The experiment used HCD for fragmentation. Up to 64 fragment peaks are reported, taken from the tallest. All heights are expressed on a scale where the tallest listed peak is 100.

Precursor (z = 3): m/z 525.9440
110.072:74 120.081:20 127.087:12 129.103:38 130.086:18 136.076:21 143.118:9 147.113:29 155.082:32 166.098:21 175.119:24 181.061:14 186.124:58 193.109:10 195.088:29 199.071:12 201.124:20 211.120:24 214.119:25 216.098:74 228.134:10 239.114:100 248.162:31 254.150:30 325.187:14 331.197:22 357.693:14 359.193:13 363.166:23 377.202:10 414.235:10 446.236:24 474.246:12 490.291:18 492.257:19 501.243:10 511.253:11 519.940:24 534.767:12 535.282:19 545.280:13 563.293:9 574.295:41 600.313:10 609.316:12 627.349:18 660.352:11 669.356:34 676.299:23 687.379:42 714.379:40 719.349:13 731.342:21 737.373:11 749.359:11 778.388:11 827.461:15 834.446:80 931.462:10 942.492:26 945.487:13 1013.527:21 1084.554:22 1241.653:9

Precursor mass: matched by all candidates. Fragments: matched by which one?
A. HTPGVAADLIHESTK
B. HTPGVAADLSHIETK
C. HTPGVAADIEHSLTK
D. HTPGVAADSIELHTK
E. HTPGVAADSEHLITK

B.

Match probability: 99%
Fragment annotation:
y1: 147.113
y2: 248.162
y3: 377.202
y4: 490.291
y5: 627.349
y6: 714.379
y6 2+: 357.693
y7: 827.461
y7 2+: 414.235
y8: 942.492
y9: 1013.527
y10: 1084.554
y13 2+: 669.356
b2: 239.114
b5: 492.257
b6: 563.293
b8: 749.359
b12 2+: 600.313
y1-H2O: 129.103
y1-NH3: 130.086
y3-H2O: 359.193
y13-H2O 2+: 660.352
b5-H2O: 474.246
b6-H2O: 545.280
b8-H2O: 731.342
b10-H2O: 931.462
b11-H2O 2+: 534.767
a2: 211.120
precursor-H2O 3+: 519.940
internal-PG-CO: 127.087
internal-PG: 155.082
internal-LS: 201.124
internal-GVA: 228.134
internal-PGV: 254.150
internal-PGVA: 325.187
internal-PGVAAD: 511.253
H immonium: 110.072